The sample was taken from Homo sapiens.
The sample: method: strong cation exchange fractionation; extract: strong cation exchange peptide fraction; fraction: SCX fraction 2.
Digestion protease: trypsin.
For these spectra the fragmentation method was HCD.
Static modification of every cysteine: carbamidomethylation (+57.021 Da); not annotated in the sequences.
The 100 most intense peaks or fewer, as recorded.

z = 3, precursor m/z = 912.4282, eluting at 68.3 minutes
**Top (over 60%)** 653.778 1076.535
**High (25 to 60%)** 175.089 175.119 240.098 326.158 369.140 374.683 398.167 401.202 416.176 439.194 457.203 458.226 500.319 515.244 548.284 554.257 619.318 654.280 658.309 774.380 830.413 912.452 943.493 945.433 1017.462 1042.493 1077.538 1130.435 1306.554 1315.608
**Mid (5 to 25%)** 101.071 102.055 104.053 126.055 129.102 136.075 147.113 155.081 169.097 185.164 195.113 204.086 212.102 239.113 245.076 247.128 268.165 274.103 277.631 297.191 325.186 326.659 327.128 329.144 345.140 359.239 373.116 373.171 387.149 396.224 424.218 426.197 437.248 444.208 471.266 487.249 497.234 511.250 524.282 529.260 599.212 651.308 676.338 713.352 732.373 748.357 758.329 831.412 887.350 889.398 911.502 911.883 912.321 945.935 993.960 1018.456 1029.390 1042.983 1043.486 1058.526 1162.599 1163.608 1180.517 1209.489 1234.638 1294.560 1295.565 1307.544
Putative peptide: QQEAPPPPPPATTQNYQDSYSYVR picked at isotope +1
Confidence: 90%
Modified residues: none
Matched intensity: 26%
Source protein: Zinc finger RNA-binding protein (ZFR, Q96KR1)
Location: 124-147
Taxon: Homo sapiens
Residues the ladder does not order: Q1-A4, P9-Q14, S19-Y20, Y22-V23
Peak labels:
- a1, 101.071
- imm. E, 102.055
- imm. Y, 136.075
- y1, 175.119
- b2-H2O, 239.113
- b2-NH3, 240.098
- internal QEA, 329.144
- b3-NH3, 369.140
- internal QEAP, 426.197
- y3, 437.248
- b4-H2O, 439.194
- b4, 457.203
- y4, 524.282
- b5, 554.257
- b6, 651.308
- b7, 748.357
- y6, 774.380
- y7, 889.398
- y16++, 945.433
- y16++ iso1, 945.935
- y17++, 993.960
- y8, 1017.462
- y18++, 1042.493
- y9, 1180.517
- y10, 1294.560
- y10 iso1, 1295.565